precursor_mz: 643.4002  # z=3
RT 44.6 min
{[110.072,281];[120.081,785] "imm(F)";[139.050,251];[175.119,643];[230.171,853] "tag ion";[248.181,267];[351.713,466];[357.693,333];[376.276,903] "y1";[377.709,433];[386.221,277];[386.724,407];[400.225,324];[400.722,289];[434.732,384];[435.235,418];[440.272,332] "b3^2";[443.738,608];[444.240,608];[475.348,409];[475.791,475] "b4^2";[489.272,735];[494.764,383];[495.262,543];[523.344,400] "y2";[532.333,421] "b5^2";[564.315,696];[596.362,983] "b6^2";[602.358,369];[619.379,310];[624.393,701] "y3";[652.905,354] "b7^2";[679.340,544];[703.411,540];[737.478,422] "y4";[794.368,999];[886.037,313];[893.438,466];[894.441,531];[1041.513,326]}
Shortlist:
#1 (+229.16)-K(+229.16)YEAIQLTFK(+229.16)	99%
PTMs: a TMT 6/10/11-plex tag on the N-terminus, a TMT 6/10/11-plex tag on K1 and a TMT 6/10/11-plex tag on K10
Chemical formula: C83[13C]12H153N16[15N]3O22
Theoretical neutral mass: 1927.1751 Da
Share of listed intensity explained: 34%
Protein match: Structural maintenance of chromosomes protein 3 (Smc3, P97690)
Position in protein: 1025-1034
Organism: Rattus norvegicus
Measured neutral mass: 1927.179 Da
Order not shown by the fragments: K1-E3

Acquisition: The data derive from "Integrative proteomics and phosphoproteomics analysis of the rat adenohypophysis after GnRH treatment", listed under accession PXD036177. The sample under study is from Rattus norvegicus. Sample details: material: adenohypophysis; multiplexed conditions: negative control and GnRH (gonadorelin) treated. Enzyme used for proteolysis: trypsin. These are HCD spectra acquired on Q Exactive HF.